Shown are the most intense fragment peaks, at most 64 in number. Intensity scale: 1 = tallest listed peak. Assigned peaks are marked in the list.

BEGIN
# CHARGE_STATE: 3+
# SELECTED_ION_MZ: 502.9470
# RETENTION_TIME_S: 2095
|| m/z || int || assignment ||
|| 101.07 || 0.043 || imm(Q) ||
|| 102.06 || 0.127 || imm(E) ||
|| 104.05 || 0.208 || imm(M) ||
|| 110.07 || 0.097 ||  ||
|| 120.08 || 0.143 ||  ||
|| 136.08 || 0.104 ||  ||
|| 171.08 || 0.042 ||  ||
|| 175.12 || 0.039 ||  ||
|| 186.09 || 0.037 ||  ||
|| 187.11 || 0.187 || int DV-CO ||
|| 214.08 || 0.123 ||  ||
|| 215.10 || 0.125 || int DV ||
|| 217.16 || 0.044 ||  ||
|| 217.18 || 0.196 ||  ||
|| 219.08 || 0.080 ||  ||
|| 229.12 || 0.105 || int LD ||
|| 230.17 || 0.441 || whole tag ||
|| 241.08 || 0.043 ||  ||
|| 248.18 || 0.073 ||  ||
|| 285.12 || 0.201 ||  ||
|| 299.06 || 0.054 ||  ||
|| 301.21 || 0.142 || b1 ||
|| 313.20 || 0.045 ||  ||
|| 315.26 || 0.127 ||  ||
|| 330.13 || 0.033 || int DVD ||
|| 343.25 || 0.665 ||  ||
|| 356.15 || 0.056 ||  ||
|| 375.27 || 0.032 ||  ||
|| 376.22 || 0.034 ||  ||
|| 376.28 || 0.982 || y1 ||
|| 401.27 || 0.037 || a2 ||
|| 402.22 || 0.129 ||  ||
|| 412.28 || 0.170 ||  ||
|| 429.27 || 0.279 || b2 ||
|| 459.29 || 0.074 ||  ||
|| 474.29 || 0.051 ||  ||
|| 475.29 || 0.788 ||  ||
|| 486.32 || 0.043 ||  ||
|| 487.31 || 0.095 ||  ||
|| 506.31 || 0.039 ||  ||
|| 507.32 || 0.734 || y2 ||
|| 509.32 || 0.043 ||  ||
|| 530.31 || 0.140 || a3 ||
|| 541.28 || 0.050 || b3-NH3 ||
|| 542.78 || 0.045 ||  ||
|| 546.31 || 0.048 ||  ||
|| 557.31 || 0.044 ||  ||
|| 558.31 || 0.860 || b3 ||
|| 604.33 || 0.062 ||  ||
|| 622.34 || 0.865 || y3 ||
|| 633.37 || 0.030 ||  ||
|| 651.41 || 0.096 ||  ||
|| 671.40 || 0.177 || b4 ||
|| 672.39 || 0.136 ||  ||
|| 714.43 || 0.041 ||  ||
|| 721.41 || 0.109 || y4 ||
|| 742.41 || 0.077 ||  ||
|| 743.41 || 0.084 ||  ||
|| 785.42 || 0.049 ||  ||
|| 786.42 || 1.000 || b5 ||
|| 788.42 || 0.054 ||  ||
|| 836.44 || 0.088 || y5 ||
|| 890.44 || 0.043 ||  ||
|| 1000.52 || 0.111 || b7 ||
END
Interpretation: (tmt)-AQELDVDMK(tmt) (confidence 0.99)
Modified residues: a TMT 6/10/11-plex tag on the N-terminus and a TMT 6/10/11-plex tag on K9
Elemental formula: C59[13C]8H113N13[15N]2O21S
Mass error: +1.8 ppm
Bonds covered: 8 of 8
Source protein: NADH dehydrogenase [ubiquinone] iron-sulfur protein 8, mitochondrial (Ndufs8, A0A8I6AL00)
Residues: 70-78
Taxon: Rattus norvegicus
Precursor neutral mass: 1505.819 Da
Residues the ladder does not order: none

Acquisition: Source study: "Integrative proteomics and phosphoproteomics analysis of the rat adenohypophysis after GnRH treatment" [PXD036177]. organism=Rattus norvegicus. Conditions of this sample: material: adenohypophysis; multiplexed conditions: negative control and GnRH (gonadorelin) treated. Enzyme: trypsin. Fragmentation was carried out by HCD, with Q Exactive HF as the instrument.